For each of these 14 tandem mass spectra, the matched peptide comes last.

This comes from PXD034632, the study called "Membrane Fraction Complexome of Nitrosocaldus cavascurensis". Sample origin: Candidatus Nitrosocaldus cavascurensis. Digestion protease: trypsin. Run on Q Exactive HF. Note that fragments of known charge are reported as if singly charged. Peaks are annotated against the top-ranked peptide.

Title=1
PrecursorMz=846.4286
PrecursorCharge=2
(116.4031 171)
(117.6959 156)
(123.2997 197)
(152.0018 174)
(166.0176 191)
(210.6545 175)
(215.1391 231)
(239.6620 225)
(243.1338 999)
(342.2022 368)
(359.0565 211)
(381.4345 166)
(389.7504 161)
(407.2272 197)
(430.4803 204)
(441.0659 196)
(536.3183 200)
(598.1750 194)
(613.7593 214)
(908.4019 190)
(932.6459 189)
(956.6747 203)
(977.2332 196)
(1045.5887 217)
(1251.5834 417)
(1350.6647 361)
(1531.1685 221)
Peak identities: 215.1391 [a2+], 243.1338 [b2+], 342.2022 [b3+], 536.3183 [y4+], 1251.5834 [y10+], 1350.6647 [y11+]
Top candidate: IEVVDDNIEEVVYR
Confidence in the match: 90%
PTMs: none
Formula: C74H118N18O27
Share of listed intensity explained: 39%
Bonds covered: 4 of 13
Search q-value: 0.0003
Measured neutral mass: 1690.843 Da

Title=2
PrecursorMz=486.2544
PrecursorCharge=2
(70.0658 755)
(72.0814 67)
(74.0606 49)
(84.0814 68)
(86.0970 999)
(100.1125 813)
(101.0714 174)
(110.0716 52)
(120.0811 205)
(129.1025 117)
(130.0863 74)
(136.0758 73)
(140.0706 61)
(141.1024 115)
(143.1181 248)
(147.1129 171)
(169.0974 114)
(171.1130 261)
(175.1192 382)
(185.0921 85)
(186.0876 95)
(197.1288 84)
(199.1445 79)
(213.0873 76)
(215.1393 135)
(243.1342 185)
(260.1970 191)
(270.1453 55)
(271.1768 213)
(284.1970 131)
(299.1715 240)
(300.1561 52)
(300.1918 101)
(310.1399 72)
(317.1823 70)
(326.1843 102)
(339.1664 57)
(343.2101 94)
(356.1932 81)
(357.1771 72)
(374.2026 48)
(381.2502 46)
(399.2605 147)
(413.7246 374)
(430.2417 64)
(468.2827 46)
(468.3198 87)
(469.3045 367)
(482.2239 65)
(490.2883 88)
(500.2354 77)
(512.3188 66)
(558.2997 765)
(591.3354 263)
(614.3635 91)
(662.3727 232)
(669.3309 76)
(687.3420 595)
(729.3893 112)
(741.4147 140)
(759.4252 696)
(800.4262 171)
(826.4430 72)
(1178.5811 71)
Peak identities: 70.0658 [imm P], 74.0606 [imm T], 84.0814 [imm K-NH3], 86.0970 [imm L/I], 101.0714 [imm Q], 129.1025 [y1-H2O+], 130.0863 [y1-NH3+], 147.1129 [y1+], 185.0921 [a2+], 213.0873 [b2+], 260.1970 [y2+], 270.1453 [int. TPA], 310.1399 [b3+], 482.2239 [b5+], 490.2883 [y4+], 500.2354 [int. PATTE], 591.3354 [y5+], 662.3727 [y6+], 741.4147 [y7-H2O+], 759.4252 [y7+]
Top candidate: [-17.0265]-QTPATTEIK
Confidence in the match: 99%
PTMs: cyclisation to pyroglutamate on the N-terminus
Formula: C42H70N10O16
Share of listed intensity explained: 38%
Bonds covered: 6 of 8
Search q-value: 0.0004
Measured neutral mass: 970.494 Da

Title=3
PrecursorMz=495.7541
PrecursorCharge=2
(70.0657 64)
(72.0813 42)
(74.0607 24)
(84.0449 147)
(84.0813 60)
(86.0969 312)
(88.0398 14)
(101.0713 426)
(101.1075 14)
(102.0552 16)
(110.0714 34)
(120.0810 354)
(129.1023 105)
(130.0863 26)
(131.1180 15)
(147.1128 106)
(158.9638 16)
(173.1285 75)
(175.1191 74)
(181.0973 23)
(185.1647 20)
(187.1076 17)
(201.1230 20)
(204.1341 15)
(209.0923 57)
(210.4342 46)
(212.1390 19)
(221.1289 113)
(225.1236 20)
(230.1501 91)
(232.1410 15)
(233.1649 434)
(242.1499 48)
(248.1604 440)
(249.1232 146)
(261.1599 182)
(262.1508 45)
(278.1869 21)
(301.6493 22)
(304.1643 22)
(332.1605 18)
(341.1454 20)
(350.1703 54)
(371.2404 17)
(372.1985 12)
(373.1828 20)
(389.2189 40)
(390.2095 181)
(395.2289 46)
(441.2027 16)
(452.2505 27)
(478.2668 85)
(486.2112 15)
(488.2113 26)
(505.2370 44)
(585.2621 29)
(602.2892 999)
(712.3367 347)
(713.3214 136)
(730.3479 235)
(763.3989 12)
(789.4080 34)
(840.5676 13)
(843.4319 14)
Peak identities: 70.0657 [imm P], 84.0449 [imm Q-NH3], 86.0969 [imm L/I], 88.0398 [imm D], 101.0713 [imm Q], 120.0810 [imm F], 175.1191 [y1+], 233.1649 [a2+], 242.1499 [int. LQ], 261.1599 [b2+], 262.1508 [y2+], 301.6493 [y5++], 341.1454 [int. QPD], 372.1985 [y3-H2O+], 373.1828 [y3-NH3+], 389.2189 [b3+], 390.2095 [y3+], 488.2113 [y4-NH3+], 505.2370 [y4+], 585.2621 [y5-NH3+], 602.2892 [y5+], 712.3367 [b6-NH3+], 713.3214 [y6-NH3+], 730.3479 [y6+], 843.4319 [y7+]
Top candidate: FLQPDQSR
Confidence in the match: 99%
PTMs: none
Formula: C43H67N13O14
Share of listed intensity explained: 68%
Bonds covered: 7 of 7
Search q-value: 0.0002
Measured neutral mass: 989.494 Da

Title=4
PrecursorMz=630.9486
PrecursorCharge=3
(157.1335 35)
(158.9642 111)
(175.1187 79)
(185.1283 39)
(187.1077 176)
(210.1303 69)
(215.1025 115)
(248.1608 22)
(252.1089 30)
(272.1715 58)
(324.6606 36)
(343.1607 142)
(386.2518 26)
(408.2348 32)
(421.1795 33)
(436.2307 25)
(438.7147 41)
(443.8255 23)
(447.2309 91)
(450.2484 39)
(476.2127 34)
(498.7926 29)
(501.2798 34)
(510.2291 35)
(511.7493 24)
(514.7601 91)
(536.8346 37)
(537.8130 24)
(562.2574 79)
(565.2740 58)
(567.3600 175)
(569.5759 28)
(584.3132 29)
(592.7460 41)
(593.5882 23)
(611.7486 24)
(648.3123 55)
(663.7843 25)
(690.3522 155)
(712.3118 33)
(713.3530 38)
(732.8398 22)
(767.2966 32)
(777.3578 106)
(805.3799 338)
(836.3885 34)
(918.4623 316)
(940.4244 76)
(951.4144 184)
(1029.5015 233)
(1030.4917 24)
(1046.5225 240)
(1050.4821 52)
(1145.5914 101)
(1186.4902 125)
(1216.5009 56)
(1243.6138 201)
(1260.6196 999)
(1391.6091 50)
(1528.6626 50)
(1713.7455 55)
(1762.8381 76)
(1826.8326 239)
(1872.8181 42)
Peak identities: 157.1335 [a2+], 175.1187 [y1+], 185.1283 [b2+], 386.2518 [y3-CH4SO+], 408.2348 [a4+], 421.1795 [y6++], 436.2307 [b4+], 450.2484 [y3+], 476.2127 [b9++], 501.2798 [y4-CH4SO+], 565.2740 [b5+], 569.5759 [y14+++], 648.3123 [y5-CH4SO+], 663.7843 [b12++], 712.3118 [y5+], 777.3578 [y6-CH4SO+], 836.3885 [b8+], 940.4244 [y7+], 951.4144 [b9+], 1050.4821 [b10+], 1391.6091 [y12-CH4SO+], 1528.6626 [y13-CH4SO+], 1713.7455 [y15-CH4SO+]
Top candidate: IANHEGVDDVEM[+15.9949]DKM[+15.9949]R
Confidence in the match: 90%
PTMs: oxidation on M12 and oxidation on M15
Formula: C75H123N23O30S2
Share of listed intensity explained: 20%
Bonds covered: 10 of 15
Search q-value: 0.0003
Measured neutral mass: 1889.824 Da

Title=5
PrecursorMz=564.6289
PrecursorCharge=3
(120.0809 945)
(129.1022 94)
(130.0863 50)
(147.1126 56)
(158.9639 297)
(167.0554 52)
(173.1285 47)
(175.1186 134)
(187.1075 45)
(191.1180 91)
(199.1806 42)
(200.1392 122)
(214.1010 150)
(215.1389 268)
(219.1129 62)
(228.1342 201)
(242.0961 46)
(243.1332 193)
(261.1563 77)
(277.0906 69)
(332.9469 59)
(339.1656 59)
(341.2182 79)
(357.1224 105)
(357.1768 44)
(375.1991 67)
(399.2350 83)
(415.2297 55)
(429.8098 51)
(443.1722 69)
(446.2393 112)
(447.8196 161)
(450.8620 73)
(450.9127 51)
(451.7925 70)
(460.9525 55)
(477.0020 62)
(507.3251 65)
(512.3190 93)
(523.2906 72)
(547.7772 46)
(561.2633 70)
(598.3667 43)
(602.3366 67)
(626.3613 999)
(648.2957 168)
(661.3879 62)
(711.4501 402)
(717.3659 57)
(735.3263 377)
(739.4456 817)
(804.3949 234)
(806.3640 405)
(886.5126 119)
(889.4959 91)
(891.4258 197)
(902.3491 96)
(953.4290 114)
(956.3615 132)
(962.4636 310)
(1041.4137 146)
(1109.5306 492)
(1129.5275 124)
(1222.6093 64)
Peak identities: 120.0809 [imm F], 129.1022 [y1-H2O+], 130.0863 [y1-NH3+], 147.1126 [y1+], 191.1180 [b3-H2O++], 200.1392 [int. LN-CO], 215.1389 [int. IE-CO], 219.1129 [int. FA], 228.1342 [int. LN], 243.1332 [int. IE], 261.1563 [y2+], 339.1656 [int. ELN-H2O], 341.2182 [int. LNI], 357.1768 [int. ELN], 375.1991 [y3+], 399.2350 [b3+], 446.2393 [y4+], 512.3190 [b4+], 561.2633 [y5+], 598.3667 [a5+], 626.3613 [b5+], 648.2957 [y6+], 711.4501 [a6+], 735.3263 [y7+], 739.4456 [b6+], 806.3640 [y8+], 886.5126 [b7+], 953.4290 [y9+]
Top candidate: RIELNIFASSDANNK
Confidence in the match: 99%
PTMs: none
Formula: C72H118N22O25
Share of listed intensity explained: 61%
Bonds covered: 12 of 14
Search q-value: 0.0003
Measured neutral mass: 1690.865 Da

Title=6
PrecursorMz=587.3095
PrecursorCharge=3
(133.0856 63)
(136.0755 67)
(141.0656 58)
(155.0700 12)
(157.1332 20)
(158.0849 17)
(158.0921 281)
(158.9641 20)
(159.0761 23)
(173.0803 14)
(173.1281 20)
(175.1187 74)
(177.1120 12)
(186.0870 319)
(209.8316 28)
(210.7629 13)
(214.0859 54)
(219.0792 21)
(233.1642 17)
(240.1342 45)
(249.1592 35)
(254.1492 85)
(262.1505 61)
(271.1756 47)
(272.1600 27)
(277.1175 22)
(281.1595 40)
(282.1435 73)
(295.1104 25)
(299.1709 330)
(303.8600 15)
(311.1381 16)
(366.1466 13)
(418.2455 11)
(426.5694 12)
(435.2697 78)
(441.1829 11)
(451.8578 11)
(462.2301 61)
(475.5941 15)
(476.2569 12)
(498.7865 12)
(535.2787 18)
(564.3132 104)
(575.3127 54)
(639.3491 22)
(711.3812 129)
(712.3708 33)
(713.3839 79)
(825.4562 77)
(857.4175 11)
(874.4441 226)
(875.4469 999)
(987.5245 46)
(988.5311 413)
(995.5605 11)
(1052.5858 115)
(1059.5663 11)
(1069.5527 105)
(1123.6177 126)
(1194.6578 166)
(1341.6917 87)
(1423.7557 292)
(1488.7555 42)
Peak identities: 141.0656 [b2-H2O+], 158.0921 [y1-NH3+], 159.0761 [b2+], 175.1187 [y1+], 186.0870 [int. AGG], 254.1492 [b3-H2O+], 262.1505 [y2+], 272.1600 [b3+], 299.1709 [int. AGGI], 366.1466 [int. FM[+15.9949]A], 435.2697 [int. LHIA], 462.2301 [y4+], 575.3127 [y5+], 712.3708 [y6+], 825.4562 [y7+], 995.5605 [y9+], 1052.5858 [y10+], 1123.6177 [y11+], 1194.6578 [y12+], 1341.6917 [y13+], 1488.7555 [y14+]
Top candidate: ASLFM[+15.9949]AAGGILHIAESR
Confidence in the match: 99%
PTMs: oxidation on M5
Formula: C77H126N22O23S
Share of listed intensity explained: 40%
Bonds covered: 13 of 16
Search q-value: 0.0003
Measured neutral mass: 1758.907 Da

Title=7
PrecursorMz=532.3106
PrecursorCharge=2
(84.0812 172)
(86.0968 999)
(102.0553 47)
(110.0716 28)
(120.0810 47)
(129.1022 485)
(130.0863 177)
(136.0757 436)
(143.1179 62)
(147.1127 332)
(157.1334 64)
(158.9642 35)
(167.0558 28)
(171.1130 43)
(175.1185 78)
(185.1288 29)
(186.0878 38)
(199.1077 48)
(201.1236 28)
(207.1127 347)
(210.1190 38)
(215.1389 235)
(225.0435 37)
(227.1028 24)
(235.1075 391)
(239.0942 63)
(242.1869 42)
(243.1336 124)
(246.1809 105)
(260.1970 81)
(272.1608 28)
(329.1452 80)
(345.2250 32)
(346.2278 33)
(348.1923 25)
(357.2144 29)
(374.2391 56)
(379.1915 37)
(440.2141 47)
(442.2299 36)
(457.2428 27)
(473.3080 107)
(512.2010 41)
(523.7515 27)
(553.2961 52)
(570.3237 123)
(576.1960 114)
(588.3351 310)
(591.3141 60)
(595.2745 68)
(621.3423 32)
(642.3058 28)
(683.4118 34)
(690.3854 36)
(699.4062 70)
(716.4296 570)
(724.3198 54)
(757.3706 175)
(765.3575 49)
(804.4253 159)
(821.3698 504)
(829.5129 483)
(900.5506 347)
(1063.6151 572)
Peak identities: 84.0812 [imm K-NH3], 86.0968 [imm L/I], 129.1022 [y1-H2O+], 130.0863 [y1-NH3+], 136.0757 [imm Y], 147.1127 [y1+], 157.1334 [int. AI-CO], 185.1288 [int. AI], 207.1127 [a2+], 235.1075 [b2+], 242.1869 [y2-H2O+], 260.1970 [y2+], 329.1452 [int. DVN], 348.1923 [b3+], 357.2144 [y3-NH3+], 374.2391 [y3+], 442.2299 [int. DVNI], 457.2428 [int. KDVN], 473.3080 [y4+], 570.3237 [y5-H2O+], 588.3351 [y5+], 591.3141 [b5+], 690.3854 [b6+], 699.4062 [y6-NH3+], 716.4296 [y6+], 804.4253 [b7+], 829.5129 [y7+], 900.5506 [y8+], 1063.6151 [parent+]
Top candidate: YAIKDVNIK
Confidence in the match: 99%
PTMs: none
Formula: C49H82N12O14
Share of listed intensity explained: 73%
Bonds covered: 8 of 8
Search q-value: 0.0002
Measured neutral mass: 1062.607 Da

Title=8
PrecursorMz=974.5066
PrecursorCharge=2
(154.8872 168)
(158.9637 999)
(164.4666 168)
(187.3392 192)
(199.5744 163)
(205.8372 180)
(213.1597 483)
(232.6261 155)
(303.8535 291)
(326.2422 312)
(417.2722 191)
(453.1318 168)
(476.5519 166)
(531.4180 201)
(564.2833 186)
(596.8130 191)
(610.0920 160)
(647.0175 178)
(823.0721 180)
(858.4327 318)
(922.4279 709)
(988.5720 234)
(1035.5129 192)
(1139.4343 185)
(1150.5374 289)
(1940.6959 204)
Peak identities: 213.1597 [b2+], 326.2422 [b3+], 564.2833 [y4+], 858.4327 [y8-CH4SO+], 922.4279 [y8+], 1035.5129 [y9+], 1150.5374 [y10+]
Top candidate: VLLASSNLDIGSVDEM[+15.9949]LR
Confidence in the match: 90%
PTMs: oxidation on M16
Formula: C82H142N22O30S
Share of listed intensity explained: 36%
Bonds covered: 6 of 17
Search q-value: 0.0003
Measured neutral mass: 1946.999 Da

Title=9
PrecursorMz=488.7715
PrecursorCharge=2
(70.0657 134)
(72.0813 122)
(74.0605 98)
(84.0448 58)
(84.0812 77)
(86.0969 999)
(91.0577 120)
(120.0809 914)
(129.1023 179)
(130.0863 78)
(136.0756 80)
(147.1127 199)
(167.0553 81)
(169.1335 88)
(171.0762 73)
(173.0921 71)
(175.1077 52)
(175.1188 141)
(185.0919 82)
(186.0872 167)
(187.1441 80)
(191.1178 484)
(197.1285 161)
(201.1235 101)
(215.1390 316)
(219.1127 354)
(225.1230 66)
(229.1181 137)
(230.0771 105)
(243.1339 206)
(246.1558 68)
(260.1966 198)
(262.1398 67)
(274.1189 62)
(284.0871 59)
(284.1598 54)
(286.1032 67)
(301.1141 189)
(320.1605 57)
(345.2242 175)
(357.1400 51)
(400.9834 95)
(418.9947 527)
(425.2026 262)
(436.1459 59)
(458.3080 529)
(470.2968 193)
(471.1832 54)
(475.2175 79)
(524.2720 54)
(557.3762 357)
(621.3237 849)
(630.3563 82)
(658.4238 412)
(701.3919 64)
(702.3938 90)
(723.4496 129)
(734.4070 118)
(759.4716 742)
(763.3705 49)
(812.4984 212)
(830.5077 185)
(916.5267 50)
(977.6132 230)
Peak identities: 70.0657 [imm P], 72.0813 [imm V], 84.0448 [imm E-H2O], 84.0812 [imm K-NH3], 86.0969 [imm L/I], 129.1023 [y1-H2O+], 130.0863 [y1-NH3+], 136.0756 [imm Y], 147.1127 [y1+], 215.1390 [a2+], 225.1230 [b2-H2O+], 243.1339 [b2+], 262.1398 [y2+], 425.2026 [y3+], 475.2175 [int. PVYD], 524.2720 [y4+], 621.3237 [y5+], 734.4070 [y6+]
Top candidate: EIIPVYDK
Confidence in the match: 99%
PTMs: none
Formula: C46H73N9O14
Share of listed intensity explained: 32%
Bonds covered: 6 of 7
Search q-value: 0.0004
Measured neutral mass: 975.528 Da

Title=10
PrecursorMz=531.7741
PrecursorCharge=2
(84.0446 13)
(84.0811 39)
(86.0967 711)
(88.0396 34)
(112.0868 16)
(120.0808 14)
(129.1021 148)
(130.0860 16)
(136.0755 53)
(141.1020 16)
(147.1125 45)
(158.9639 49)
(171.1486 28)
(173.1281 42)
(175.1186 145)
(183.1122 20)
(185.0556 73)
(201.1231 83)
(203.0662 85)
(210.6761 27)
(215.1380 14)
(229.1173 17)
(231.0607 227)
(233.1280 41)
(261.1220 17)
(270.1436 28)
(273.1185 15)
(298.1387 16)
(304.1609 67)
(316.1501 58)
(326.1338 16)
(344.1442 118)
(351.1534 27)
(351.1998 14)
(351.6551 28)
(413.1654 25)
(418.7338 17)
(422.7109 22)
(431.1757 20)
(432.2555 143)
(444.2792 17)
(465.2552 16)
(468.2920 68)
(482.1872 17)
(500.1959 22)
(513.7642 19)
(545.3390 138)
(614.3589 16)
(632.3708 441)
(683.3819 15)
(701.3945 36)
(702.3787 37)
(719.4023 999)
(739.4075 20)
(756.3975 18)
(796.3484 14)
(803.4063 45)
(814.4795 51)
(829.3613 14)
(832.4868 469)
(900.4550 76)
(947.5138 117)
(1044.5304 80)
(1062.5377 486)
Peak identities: 84.0446 [imm E-H2O], 84.0811 [imm K-NH3], 86.0967 [imm L/I], 88.0396 [a1+], 112.0868 [imm R-NH3], 173.1281 [int. LS-CO], 175.1186 [y1+], 183.1122 [int. LS-H2O], 201.1231 [int. LS], 203.0662 [a2+], 229.1173 [int. DL], 231.0607 [b2+], 304.1609 [y2+], 316.1501 [a3+], 326.1338 [b3-H2O+], 344.1442 [b3+], 351.1998 [y6-H2O++], 413.1654 [b4-H2O+], 431.1757 [b4+], 432.2555 [y3+], 465.2552 [y8-H2O++], 500.1959 [b5-H2O+], 545.3390 [y4+], 614.3589 [y5-H2O+], 632.3708 [y5+], 701.3945 [y6-H2O+], 702.3787 [y6-NH3+], 719.4023 [y6+], 814.4795 [y7-H2O+], 832.4868 [y7+], 947.5138 [y8+], 1062.5377 [parent+]
Top candidate: DDLSSIKER
Confidence in the match: 99%
PTMs: none
Formula: C43H75N13O18
Share of listed intensity explained: 81%
Bonds covered: 8 of 8
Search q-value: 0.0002
Measured neutral mass: 1061.534 Da

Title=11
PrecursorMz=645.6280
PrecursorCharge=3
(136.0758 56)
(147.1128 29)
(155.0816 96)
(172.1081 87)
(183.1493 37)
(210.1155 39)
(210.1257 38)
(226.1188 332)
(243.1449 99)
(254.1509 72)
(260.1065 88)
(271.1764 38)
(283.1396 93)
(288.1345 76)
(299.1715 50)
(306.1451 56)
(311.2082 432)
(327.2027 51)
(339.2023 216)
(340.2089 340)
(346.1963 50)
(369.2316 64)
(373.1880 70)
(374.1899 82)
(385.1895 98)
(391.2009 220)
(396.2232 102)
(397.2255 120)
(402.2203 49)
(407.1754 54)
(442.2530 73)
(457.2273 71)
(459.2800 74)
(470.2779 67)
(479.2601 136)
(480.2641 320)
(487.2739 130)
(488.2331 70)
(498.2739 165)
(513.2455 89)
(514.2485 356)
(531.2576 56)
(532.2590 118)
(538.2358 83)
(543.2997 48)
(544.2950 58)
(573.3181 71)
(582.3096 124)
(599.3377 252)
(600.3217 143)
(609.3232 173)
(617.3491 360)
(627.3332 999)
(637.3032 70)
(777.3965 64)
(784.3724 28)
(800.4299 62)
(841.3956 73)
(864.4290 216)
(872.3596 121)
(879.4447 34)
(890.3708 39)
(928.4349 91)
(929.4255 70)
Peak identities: 147.1128 [y1+], 260.1065 [b2+], 327.2027 [y3-CH4SO+], 373.1880 [y3-H2O+], 391.2009 [y3+], 407.1754 [b3+], 514.2485 [y9++], 538.2358 [y4+], 637.3032 [y5+], 777.3965 [y7-CH4SO+], 784.3724 [y6+], 841.3956 [y7+], 864.4290 [y8-CH4SO+], 890.3708 [b8-H2O+], 928.4349 [y8+]
Top candidate: VC[+57.0215]FPSETSVSGFVM[+15.9949]PM[+15.9949]K
Confidence in the match: 90%
PTMs: carbamidomethylation on C2, oxidation on M14 and oxidation on M16
Formula: C84H131N19O27S3
Share of listed intensity explained: 19%
Bonds covered: 10 of 16
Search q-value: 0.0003
Measured neutral mass: 1933.862 Da

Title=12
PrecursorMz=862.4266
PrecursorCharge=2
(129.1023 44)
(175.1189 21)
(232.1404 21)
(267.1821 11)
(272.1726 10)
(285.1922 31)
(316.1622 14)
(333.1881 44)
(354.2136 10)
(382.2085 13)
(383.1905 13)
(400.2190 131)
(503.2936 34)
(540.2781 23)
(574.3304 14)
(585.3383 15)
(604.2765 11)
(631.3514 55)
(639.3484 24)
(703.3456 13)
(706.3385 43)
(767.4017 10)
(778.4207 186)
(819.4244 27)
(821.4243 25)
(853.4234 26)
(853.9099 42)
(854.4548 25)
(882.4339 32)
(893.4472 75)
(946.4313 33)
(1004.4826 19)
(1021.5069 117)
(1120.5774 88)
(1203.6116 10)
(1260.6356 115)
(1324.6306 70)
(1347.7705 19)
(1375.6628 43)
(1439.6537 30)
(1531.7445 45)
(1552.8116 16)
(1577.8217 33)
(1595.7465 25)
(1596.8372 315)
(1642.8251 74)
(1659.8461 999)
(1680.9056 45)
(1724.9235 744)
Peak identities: 175.1189 [y1+], 232.1404 [y2+], 267.1821 [b3-H2O+], 285.1922 [b3+], 316.1622 [y3-NH3+], 333.1881 [y3+], 382.2085 [b4-H2O+], 383.1905 [b4-NH3+], 400.2190 [b4+], 503.2936 [y5+], 540.2781 [b6-CH4SO+], 574.3304 [y6+], 604.2765 [b6+], 631.3514 [y7+], 639.3484 [b7-CH4SO+], 703.3456 [b7+], 767.4017 [b8-CH4SO+], 778.4207 [y8+], 853.4234 [parent-H2O++], 853.9099 [parent-NH3++], 882.4339 [b9-CH4SO+], 893.4472 [y9+], 946.4313 [b9+], 1004.4826 [y10-NH3+], 1021.5069 [y10+], 1120.5774 [y11+], 1203.6116 [y12-CH4SO+], 1260.6356 [y13-CH4SO+], 1324.6306 [y13+], 1375.6628 [y14-CH4SO+], 1439.6537 [y14+], 1531.7445 [y16-CH4SO+], 1595.7465 [y16+]
Top candidate: KGVDGM[+15.9949]VQDFGAGITGR
Confidence in the match: 99%
PTMs: oxidation on M6
Formula: C72H118N22O25S
Share of listed intensity explained: 37%
Bonds covered: 13 of 16
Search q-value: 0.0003
Measured neutral mass: 1722.839 Da

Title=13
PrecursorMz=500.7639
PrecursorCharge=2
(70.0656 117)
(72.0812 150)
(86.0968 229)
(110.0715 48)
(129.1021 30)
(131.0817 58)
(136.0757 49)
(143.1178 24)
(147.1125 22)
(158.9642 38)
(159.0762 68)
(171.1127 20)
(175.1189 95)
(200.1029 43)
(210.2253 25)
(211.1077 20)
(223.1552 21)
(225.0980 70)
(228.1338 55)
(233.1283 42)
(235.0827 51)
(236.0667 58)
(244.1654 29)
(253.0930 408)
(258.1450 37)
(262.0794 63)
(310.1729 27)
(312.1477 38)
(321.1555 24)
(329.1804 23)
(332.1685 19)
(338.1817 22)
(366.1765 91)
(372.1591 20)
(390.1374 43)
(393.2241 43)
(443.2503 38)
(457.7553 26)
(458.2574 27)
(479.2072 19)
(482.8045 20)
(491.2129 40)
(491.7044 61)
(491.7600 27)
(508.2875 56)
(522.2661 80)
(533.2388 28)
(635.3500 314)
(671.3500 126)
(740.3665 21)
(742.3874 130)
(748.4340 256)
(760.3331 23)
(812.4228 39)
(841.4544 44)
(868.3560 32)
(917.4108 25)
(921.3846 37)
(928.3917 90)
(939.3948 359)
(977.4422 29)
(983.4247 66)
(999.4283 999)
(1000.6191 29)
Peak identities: 86.0968 [imm L/I], 110.0715 [imm H], 175.1189 [y1+], 225.0980 [a2+], 235.0827 [b2-H2O+], 253.0930 [b2+], 338.1817 [a3+], 366.1765 [b3+], 393.2241 [y3+], 443.2503 [y7++], 491.7600 [parent-H2O++], 522.2661 [y4+], 635.3500 [y5+], 748.4340 [y6+]
Top candidate: DHIIEFAR
Confidence in the match: 99%
PTMs: none
Formula: C45H69N13O13
Share of listed intensity explained: 34%
Bonds covered: 6 of 7
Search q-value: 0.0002
Measured neutral mass: 999.513 Da

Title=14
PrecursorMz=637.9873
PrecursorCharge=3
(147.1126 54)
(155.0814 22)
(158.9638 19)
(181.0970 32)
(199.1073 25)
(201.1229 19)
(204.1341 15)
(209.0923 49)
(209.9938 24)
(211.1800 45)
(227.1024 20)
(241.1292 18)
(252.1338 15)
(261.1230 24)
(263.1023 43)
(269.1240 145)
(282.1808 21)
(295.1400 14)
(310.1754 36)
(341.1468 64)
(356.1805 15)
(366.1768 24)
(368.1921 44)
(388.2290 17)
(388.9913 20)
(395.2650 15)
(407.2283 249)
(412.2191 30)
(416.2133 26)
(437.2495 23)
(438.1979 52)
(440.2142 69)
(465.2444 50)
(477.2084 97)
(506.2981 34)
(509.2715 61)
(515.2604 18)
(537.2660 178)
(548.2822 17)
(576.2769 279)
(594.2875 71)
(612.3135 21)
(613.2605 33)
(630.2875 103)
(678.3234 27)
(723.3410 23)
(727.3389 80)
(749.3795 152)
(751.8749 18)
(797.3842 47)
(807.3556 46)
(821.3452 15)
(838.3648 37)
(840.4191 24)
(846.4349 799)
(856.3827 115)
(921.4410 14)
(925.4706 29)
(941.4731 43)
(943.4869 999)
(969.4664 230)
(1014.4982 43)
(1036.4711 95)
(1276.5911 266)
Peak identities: 147.1126 [y1+], 155.0814 [int. PG], 199.1073 [a2+], 209.0923 [b2-H2O+], 227.1024 [b2+], 252.1338 [int. PPG], 261.1230 [int. PY], 263.1023 [int. FD], 269.1240 [int. PGN], 310.1754 [y2+], 341.1468 [int. PGGE], 366.1768 [int. PPGN], 368.1921 [int. PGNV], 407.2283 [y3+], 438.1979 [int. PPGGE], 440.2142 [int. PGGEV], 465.2444 [int. PPGNV], 477.2084 [b5-H2O+], 506.2981 [y4+], 515.2604 [int. PGNVF], 537.2660 [int. PPGGEV], 576.2769 [b6-H2O+], 594.2875 [b6+], 612.3135 [int. PPGNVF], 630.2875 [int. PGNVFD], 723.3410 [b7-H2O+], 749.3795 [y7+], 838.3648 [b8-H2O+], 846.4349 [y8+], 856.3827 [b8+], 925.4706 [y9-H2O+], 941.4731 [a9+], 943.4869 [y9+], 969.4664 [b9+]
Top candidate: EPPGNVFDIPPGGEVPYK
Confidence in the match: 99%
PTMs: none
Formula: C89H130N20O27
Share of listed intensity explained: 79%
Bonds covered: 10 of 17
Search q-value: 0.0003
Measured neutral mass: 1910.940 Da